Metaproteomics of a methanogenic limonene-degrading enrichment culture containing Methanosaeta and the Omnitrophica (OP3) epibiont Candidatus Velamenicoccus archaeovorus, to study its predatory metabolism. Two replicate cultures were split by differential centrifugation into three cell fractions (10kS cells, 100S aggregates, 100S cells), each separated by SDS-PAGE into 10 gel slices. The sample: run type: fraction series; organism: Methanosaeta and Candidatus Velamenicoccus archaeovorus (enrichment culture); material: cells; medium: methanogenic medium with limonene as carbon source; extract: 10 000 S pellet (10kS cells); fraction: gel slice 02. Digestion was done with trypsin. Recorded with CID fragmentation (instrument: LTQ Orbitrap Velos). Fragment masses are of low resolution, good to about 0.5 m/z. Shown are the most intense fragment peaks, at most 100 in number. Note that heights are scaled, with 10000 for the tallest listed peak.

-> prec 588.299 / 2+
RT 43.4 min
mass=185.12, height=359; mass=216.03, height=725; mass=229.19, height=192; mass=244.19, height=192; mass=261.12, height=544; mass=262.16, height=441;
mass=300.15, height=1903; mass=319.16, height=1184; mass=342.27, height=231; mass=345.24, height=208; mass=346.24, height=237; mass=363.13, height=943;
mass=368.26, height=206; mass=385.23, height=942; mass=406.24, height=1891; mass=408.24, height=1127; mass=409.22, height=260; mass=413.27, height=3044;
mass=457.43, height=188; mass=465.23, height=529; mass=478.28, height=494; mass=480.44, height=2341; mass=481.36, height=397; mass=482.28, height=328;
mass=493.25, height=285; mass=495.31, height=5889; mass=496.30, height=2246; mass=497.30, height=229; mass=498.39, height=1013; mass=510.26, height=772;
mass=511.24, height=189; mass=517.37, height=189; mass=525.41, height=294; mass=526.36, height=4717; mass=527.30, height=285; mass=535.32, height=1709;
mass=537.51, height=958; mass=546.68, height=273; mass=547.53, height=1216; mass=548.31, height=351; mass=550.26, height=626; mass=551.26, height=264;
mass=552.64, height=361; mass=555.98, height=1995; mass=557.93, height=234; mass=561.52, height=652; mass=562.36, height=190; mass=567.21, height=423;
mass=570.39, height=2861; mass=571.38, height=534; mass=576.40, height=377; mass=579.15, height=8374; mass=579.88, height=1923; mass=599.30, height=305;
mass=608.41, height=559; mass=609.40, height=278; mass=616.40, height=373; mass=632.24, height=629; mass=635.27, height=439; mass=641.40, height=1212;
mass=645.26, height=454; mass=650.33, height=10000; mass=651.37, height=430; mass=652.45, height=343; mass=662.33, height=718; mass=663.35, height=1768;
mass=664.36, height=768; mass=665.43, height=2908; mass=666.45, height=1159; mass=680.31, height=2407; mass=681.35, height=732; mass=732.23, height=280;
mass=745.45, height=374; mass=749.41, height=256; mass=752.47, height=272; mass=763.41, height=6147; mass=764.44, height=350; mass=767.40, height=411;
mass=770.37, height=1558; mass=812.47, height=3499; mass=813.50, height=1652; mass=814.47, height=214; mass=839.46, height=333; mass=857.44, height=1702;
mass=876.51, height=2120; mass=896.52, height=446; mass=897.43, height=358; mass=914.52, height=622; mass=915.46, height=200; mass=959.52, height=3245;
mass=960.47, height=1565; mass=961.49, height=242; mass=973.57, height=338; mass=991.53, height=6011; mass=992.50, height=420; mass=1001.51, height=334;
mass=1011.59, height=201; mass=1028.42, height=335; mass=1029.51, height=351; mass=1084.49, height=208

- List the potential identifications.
    AIDLLDESGSR	99%

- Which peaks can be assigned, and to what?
  650.33 = y6+; 579.15 = p-H2O++; 763.41 = y7+; 991.53 = y9+; 526.36 = b5+; 413.27 = b4+; 876.51 = y8+; 300.15 = b3+; 406.24 = y4+; 535.32 = y5+; 857.44 = b8+; 770.37 = b7+; 641.40 = b6+; 319.16 = y3+; 498.39 = a5+; 385.23 = a4+; 632.24 = y6-H2O+; 914.52 = b9+; 896.52 = b9-H2O+; 262.16 = y2+; 651.37 = y6+ isotope; 992.50 = y9+ isotope; 745.45 = y7-H2O+; 185.12 = b2+; 764.44 = y7+ isotope; 1001.51 = b10+; 839.46 = b8-H2O+; 527.30 = b5+ isotope; 752.47 = b7-H2O+; 915.46 = b9+ isotope; 244.19 = y2-H2O+; 517.37 = y5-H2O+

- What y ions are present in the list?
  y2, y3, y4, y5, y6, y7, y8 and y9.

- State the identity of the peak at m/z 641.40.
  That's b6+ at m/z 641.40, in other words the first 6 residues (AIDLLD), charge 1+.

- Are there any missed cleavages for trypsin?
  No site was missed.